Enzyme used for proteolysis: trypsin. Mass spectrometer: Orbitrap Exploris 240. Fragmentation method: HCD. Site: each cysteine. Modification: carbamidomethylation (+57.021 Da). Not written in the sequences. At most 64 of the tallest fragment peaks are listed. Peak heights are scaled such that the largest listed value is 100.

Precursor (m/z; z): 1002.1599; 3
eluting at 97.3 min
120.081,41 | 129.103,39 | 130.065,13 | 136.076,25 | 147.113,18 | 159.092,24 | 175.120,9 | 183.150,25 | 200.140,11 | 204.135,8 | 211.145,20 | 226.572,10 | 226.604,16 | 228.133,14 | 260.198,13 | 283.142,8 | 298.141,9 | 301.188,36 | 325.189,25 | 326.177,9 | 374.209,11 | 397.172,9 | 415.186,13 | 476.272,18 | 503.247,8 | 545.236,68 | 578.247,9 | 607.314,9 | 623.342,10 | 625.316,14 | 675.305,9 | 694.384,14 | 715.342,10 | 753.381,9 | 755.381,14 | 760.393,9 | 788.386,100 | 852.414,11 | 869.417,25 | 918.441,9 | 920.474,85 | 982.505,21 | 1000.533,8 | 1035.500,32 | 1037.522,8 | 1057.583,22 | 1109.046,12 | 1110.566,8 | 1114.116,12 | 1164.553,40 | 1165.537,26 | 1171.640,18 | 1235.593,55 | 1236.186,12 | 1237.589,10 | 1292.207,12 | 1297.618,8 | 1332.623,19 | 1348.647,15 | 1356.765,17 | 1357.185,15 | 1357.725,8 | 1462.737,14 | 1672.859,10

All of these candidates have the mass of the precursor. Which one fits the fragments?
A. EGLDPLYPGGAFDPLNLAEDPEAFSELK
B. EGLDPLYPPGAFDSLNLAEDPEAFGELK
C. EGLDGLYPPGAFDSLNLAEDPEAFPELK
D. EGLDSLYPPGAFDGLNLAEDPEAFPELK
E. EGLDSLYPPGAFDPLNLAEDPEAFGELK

Best fit: A

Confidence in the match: confident
Ion assignments:
mz,ion
120.081,imm F
129.103,y1-H2O
136.076,imm Y
147.113,y1
183.150,internal-PL-CO
200.140,internal-LN-CO
211.145,internal-PL
228.133,internal-LN
260.198,y2
283.142,internal-PGGA
298.141,internal-PEA
325.189,internal-PLN
374.209,internal-PLY
397.172,b4-H2O
415.186,b4
476.272,y4
545.236,internal-PGGAFD
607.314,b6-H2O
623.342,y5
625.316,b6
694.384,y6
760.393,a7
788.386,b7
920.474,y8
1035.500,y9
1109.046,y21^2
1164.553,y10
1235.593,y11
1332.623,b13
1348.647,y12
1462.737,y13
1672.859,y15